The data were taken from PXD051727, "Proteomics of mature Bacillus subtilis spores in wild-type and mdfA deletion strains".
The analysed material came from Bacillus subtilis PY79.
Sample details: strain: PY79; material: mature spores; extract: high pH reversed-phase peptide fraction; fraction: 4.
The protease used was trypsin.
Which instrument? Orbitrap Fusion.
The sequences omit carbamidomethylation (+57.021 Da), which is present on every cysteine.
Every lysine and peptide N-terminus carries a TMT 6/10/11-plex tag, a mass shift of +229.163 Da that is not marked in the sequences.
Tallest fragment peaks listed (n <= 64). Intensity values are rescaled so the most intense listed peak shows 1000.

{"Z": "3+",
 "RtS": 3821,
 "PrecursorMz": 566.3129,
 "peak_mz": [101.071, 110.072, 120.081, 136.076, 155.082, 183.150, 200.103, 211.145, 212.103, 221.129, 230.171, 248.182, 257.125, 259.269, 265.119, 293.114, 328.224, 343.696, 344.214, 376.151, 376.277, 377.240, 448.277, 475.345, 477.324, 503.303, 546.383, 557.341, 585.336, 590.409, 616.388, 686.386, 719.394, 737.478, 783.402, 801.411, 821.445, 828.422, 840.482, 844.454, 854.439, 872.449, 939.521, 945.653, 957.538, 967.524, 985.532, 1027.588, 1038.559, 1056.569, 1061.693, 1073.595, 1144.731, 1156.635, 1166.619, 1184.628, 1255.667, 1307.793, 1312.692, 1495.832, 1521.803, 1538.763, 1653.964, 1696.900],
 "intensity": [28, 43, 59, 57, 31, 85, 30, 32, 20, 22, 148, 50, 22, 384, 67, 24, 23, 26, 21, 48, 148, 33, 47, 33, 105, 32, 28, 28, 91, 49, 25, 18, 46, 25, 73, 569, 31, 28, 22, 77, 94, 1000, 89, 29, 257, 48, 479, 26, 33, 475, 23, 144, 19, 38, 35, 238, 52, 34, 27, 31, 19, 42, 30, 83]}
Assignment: FAHTDAIAQAGGPLV
ID confidence: firm, 99%
Alternative assignments: n/a
Mods: only the fixed ones
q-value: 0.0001
From protein: Phosphoenolpyruvate carboxykinase (ATP) (pckA, P54418)
Taxon: Bacillus subtilis
Precursor neutral mass: 1695.917 Da
Residues whose order the peaks leave open: P13-V15
Ion assignments: 328.224 -> y3 +PLV; 377.240 -> b1 +F; 448.277 -> b2 +A; 585.336 -> b3 +H; 686.386 -> b4 +T; 343.696 -> b4^2; 801.411 -> b5 +D; 872.449 -> b6 +A; 985.532 -> b7 +I; 1056.569 -> b8 +A; 1184.628 -> b9 +Q; 1255.667 -> b10 +A; 1312.692 -> b11 +G; 783.402 -> b5-H2O; 854.439 -> b6-H2O; 967.524 -> b7-H2O; 1038.559 -> b8-H2O; 1166.619 -> b9-H2O; 557.341 -> a3; 844.454 -> a6; 957.538 -> a7; 1156.635 -> a9; 155.082 -> int GP; 183.150 -> int PL-CO; 200.103 -> int AQ; 211.145 -> int PL; 212.103 -> int GGP; 257.125 -> int QAG; 101.071 -> imm Q; 110.072 -> imm H; 120.081 -> imm F; 230.171 -> cleaved tag